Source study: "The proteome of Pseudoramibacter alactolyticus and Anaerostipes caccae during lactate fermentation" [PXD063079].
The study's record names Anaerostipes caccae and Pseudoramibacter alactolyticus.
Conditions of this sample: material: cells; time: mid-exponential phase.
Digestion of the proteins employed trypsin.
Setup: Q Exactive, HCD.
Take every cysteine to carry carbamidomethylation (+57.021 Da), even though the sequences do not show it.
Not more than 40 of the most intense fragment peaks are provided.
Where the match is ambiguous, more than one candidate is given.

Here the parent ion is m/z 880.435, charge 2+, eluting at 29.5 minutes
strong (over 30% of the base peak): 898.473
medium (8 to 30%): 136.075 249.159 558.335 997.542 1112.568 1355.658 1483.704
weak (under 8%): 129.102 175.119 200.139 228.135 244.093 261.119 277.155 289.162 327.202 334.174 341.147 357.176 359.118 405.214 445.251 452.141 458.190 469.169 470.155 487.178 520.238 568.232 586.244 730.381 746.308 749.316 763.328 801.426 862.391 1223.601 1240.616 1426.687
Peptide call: YIGADQDVPAGDIGVGGR
Confidence: confident, 99%
Lower-ranked matches: nothing close
Modifications: none; Calculated mass: 1758.8537 Da; Intensity explained: 90%; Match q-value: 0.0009; Organism: Pseudoramibacter alactolyticus; Neutral mass: 1758.855 Da; Order not shown by the fragments: Y1-I2, G11-D12, G14-V15
Peak assignments: 136.075 [Imm-Y]; 175.119 [y1]; 244.093 [DQ internal]; 249.159 [a2]; 277.155 [b2]; 289.162 [y3]; 327.202 [IGVG internal]; 334.174 [b3]; 341.147 [PAGD internal]; 357.176 [IGAD internal]; 359.118 [DQD internal]; 405.214 [b4]; 445.251 [y5]; 458.190 [DQDV internal]; 520.238 [b5]; 558.335 [y6]; 730.381 [y8]; 763.328 [b7]; 801.426 [y9]; 862.391 [b8]; 898.473 [y10]; 997.542 [y11]; 1112.568 [y12]; 1223.601 [y13-NH3]; 1240.616 [y13]; 1355.658 [y14]; 1426.687 [y15]; 1483.704 [y16]